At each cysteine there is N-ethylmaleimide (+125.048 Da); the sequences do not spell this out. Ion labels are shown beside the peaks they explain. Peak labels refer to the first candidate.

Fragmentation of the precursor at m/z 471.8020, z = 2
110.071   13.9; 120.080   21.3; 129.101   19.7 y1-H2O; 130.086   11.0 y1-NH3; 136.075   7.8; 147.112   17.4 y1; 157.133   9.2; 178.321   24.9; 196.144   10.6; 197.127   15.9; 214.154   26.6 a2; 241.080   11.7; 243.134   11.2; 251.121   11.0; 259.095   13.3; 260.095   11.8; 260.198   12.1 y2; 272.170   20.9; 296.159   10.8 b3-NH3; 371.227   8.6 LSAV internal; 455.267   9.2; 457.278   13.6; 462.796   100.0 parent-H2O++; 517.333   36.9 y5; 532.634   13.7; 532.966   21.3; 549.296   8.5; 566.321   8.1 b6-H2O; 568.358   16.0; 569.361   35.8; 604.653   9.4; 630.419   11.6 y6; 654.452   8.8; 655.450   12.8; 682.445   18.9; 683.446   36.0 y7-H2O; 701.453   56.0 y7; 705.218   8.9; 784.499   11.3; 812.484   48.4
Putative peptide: QIALSAVLK
Match probability: 99%
Modifications: none
Mass error: -1.6 ppm
Matched intensity: 46%
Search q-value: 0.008
Observed mass: 941.589 Da
Residues whose order the peaks leave open: Q1-I2, S5-V7

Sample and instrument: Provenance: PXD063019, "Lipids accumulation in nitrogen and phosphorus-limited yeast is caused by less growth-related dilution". The study covers Yarrowia lipolytica and Rhodotorula toruloides. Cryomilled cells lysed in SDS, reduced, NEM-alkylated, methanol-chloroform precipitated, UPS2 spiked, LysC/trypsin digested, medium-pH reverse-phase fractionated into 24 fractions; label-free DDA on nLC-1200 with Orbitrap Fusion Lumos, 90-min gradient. Recorded for this sample: strain: IFO0880; material: cells; method: label-free data-dependent acquisition, Orbitrap Fusion Lumos. Digestion was done with trypsin. The technique used to fragment the peptides was HCD.